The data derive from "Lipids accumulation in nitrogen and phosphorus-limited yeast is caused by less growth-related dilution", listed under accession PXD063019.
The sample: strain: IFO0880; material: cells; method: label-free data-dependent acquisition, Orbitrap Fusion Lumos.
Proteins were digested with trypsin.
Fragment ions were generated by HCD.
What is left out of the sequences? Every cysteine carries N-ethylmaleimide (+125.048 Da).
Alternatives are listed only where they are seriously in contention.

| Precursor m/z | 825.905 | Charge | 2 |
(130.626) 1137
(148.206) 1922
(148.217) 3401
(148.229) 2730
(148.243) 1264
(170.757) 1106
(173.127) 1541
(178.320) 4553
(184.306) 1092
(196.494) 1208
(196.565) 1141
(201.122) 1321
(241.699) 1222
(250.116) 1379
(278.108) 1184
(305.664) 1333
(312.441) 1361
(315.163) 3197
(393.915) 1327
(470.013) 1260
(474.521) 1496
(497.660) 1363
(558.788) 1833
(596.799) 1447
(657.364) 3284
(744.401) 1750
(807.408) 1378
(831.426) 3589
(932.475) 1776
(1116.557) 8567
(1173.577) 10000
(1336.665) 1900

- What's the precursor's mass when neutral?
  1649.795 Da, found by subtracting 1.00728 from the m/z and multiplying the difference by 2.

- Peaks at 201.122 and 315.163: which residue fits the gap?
  The spacing of 114.041 matches asparagine (N), whose residue mass is 114.043.

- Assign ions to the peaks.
  y(7)+ = 657.364; y(8)+ = 744.401; y(9)+ = 831.426; y(10)+ = 932.475; y(12)+ = 1116.557; y(12)++ = 558.788; y(13)+ = 1173.577; b(2)+ = 201.122; b(3)+ = 315.163; a(2)+ = 173.127

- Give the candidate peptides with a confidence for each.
  SLNYGPSTSSPSLGGAR
Confidence in the match: high, 99%

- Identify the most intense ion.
  m/z 1173.577 is y(13)+: the last 13 residues (GPSTSSPSLGGAR), charge 1+.

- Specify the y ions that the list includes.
  y7, y8, y9, y10, y12 and y13.

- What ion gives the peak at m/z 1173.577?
  The peak at m/z 1173.577 is assigned to y(13)+, which represents the last 13 residues (GPSTSSPSLGGAR), charge 1+.